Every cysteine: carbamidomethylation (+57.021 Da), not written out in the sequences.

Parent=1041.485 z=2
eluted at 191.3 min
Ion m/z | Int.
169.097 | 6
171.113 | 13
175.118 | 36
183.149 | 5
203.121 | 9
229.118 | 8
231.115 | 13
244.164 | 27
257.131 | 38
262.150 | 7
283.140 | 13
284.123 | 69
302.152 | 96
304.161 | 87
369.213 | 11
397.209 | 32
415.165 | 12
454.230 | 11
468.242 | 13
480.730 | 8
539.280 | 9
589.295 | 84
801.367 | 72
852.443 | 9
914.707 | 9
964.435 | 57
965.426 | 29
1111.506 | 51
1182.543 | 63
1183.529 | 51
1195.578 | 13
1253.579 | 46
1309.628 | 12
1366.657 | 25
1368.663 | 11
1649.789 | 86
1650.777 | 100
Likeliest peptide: GLMMPADLAAFYPDLGDER (firm, 99%)
Calculated monoisotopic mass: 2080.9598 Da | Cleavages seen: 12 of 18 | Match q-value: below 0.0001 | Protein: Glutamate synthase [NADPH] large chain (gltB, Q9HUD5) | Position in protein: 191-209 | Taxon: Pseudomonas aeruginosa
Peak annotations: 175.118 y1 +R; 304.161 y2 +E; 589.295 y5 +LGD; 801.367 y7 +PD; 964.435 y8 +Y; 1111.506 y9 +F; 1182.543 y10 +A; 1253.579 y11 +A; 1366.657 y12 +L; 1649.789 y15 +PAD; 171.113 b2 +GL; 302.152 b3 +M; 169.097 PA internal; 229.118 DL internal; 284.123 PAD internal; 397.209 PADL internal; 415.165 MPAD internal; 468.242 PADLA internal; 539.280 PADLAA internal

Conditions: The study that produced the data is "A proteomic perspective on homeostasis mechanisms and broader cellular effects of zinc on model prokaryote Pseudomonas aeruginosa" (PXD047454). The origin of the sample is Pseudomonas aeruginosa PAO1. Experimental condition: material: cells; medium: M9 minimal medium; time: 16 h (mid-log phase). The protease used was trypsin. Recorded on Q Exactive.